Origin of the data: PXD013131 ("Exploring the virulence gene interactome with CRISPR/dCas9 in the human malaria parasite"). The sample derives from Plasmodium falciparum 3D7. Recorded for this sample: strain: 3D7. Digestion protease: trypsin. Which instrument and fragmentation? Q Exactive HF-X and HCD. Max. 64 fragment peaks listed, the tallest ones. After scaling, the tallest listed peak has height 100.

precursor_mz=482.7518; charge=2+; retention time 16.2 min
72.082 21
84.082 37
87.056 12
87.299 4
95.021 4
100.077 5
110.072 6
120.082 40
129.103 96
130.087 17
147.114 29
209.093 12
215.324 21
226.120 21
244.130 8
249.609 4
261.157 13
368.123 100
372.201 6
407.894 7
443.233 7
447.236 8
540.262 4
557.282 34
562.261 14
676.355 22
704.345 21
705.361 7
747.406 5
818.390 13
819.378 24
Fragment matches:
ion	m/z
y_1-H2O	129.103
imm. F	120.082
imm. K-NH3	84.082
b_5	557.282
y_1	147.114
a_6	676.355
b_6	704.345
y_1-NH3	130.087
y_2	261.157
b_7	818.390
imm. N	87.056
y_2-NH3	244.130
b_4	443.233
b_3	372.201
Top hit: RTNANFNK (prob. 0.99)
PTMs: none | Theoretical neutral mass: 963.4886 Da | Precursor error: +0.4 ppm | Explained intensity: 57% | Bonds covered: 5 of 7 | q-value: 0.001 | From protein: 60S ribosomal protein L18-2, putative (PF3D7_1341300, C0H5G3)